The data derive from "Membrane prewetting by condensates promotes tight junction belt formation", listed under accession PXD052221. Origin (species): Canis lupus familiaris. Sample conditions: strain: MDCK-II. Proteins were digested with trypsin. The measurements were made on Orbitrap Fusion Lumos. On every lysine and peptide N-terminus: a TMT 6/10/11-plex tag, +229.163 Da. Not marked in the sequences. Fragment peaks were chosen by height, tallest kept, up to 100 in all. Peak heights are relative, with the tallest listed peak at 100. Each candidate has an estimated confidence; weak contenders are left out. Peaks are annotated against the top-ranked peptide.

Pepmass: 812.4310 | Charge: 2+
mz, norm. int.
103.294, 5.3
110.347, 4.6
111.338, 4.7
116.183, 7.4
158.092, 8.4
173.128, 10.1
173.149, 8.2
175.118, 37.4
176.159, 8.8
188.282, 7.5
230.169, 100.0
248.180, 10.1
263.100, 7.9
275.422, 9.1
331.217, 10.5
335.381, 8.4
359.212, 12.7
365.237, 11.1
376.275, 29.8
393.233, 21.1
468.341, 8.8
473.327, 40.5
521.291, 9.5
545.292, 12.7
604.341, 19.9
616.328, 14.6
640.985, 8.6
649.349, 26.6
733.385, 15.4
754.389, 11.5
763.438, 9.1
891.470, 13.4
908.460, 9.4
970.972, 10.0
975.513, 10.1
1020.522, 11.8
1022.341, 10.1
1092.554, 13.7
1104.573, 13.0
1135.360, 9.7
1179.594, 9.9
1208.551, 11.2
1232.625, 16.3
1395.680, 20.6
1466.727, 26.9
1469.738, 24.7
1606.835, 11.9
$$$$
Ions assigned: y1-NH3 = 158.092; y1 = 175.118; cleaved tag = 230.169; a1 = 365.237; b1 = 393.233; b2 = 521.291; y6 = 604.341; y11^2 = 616.328; b3 = 649.349; y7 = 733.385; b5 = 891.470; y9 = 975.513; b6 = 1020.522
Peptide: YQQLEEASASLR
Confidence: confident
Other possibilities: none close
Molecular formula: C67[13C]4H115N18[15N]O24
Precursor mass error: +0.5 ppm
Explained intensity: 41%
Residues the ladder does not order: L4-E5, A7-L11